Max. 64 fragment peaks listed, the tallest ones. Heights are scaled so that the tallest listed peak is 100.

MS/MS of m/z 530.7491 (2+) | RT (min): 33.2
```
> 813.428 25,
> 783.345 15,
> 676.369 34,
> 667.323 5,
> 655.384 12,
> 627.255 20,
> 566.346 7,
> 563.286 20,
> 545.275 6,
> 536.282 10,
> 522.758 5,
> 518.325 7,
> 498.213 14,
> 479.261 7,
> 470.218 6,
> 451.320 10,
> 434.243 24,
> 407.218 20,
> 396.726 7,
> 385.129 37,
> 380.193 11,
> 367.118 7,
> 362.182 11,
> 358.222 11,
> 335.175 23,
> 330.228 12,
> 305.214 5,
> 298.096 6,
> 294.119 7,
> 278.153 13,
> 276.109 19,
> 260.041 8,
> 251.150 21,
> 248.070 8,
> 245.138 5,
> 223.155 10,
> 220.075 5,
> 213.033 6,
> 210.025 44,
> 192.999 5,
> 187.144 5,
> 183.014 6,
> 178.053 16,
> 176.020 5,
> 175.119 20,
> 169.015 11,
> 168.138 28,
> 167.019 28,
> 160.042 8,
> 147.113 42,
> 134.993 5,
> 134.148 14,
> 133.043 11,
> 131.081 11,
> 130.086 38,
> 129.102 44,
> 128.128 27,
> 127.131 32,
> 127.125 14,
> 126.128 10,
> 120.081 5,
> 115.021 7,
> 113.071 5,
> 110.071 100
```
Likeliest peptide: SC(+57.02)HLEVGMK
Conf.: near certain, 99%
Close rivals: none in contention
Modifications: carbamidomethylation on C2 | Precursor error: -0.5 ppm | Share of listed intensity explained: 57% | Bond coverage: 7 of 8 | Protein match: Large ribosomal subunit protein bL9m (Mrpl9, Q99N94) | Protein positions: 166-174 | Measured neutral mass: 1059.484 Da | Residues the ladder does not order: S1-C2
Peak labels: 110.071 [imm H], 129.102 [y1-18], 130.086 [y1-17], 133.043 [imm C(cam)], 147.113 [y1], 220.075 [a2], 223.155 [HL-28 internal], 248.070 [b2], 251.150 [HL internal], 278.153 [y2], 298.096 [C(+57.02)H internal], 335.175 [y3], 362.182 [HLE-18 internal], 367.118 [b3-18], 380.193 [HLE internal], 385.129 [b3], 407.218 [y7^2+], 434.243 [y4], 470.218 [a4], 479.261 [HLEV internal], 498.213 [b4], 545.275 [y5-18], 563.286 [y5], 627.255 [b5], 676.369 [y6], 783.345 [b7], 813.428 [y7]

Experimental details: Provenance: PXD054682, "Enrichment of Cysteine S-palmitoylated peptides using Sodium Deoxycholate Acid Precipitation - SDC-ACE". The study's record names Acyrthosiphon pisum and Mus musculus. Recorded for this sample: material: tissue membrane protein fraction (pooled TMT mix of six tissues); tmt channels: kidney, heart, brain, liver, brown adipose tissue, white adipose tissue (2 replicates each), tissue mixture; extract: SDC-ACE enriched de-palmitoylated peptides; method: TMTpro labelling, high pH RP fractionation, Orbitrap Exploris 480, HCD; fraction: high pH fraction 01. Digest: trypsin. The technique used to fragment the peptides was HCD.